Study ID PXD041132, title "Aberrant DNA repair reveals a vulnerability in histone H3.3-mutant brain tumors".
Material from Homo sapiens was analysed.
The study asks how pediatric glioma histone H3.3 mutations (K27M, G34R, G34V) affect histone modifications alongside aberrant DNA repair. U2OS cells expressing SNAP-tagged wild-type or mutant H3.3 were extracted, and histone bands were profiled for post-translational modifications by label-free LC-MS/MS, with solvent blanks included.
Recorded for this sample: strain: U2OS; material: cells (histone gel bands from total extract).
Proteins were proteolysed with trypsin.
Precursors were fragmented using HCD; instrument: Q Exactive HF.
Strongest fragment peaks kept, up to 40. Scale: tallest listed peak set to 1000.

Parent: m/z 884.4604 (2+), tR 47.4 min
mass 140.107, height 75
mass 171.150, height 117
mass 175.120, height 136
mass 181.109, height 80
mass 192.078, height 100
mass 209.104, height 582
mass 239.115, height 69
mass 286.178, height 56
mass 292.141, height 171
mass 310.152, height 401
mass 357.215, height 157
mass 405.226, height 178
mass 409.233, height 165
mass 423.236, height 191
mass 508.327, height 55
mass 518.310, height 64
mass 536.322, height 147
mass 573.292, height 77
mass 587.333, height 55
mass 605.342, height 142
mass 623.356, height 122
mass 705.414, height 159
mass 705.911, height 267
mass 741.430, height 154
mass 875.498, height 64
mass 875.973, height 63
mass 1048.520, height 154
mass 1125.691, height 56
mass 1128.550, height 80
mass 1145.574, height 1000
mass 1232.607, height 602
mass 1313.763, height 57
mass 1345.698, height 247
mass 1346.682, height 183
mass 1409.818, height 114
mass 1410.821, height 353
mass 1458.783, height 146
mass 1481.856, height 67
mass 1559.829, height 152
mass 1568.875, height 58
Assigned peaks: 175.12 y(1) | 1048.52 y(10) | 1145.57 y(11) | 573.29 y(11)(2+) | 1232.61 y(12) | 1345.70 y(13) | 1458.78 y(14) | 1559.83 y(15) | 209.10 b(2) | 310.15 b(3) | 423.24 b(4) | 536.32 b(5) | 623.36 b(6) | 409.23 b(8)(2+) | 1128.55 y(11)-NH3 | 292.14 b(3)-H2O | 405.23 b(4)-H2O | 518.31 b(5)-H2O | 605.34 b(6)-H2O | 181.11 a(2) | 508.33 a(5) | 239.12 int. HT
Likeliest peptide: AHTLLSPPSANNATFAR
Confidence: 99%
Modifications: none
Molecular formula: C77H122N24O24
Error: -0.1 ppm
Explained intensity: 70%
Bond coverage: 8 of 16
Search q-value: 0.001
Source protein: DNA polymerase delta subunit 2 (POLD2, P49005)
Order not shown by the fragments: A1-H2, S9-A16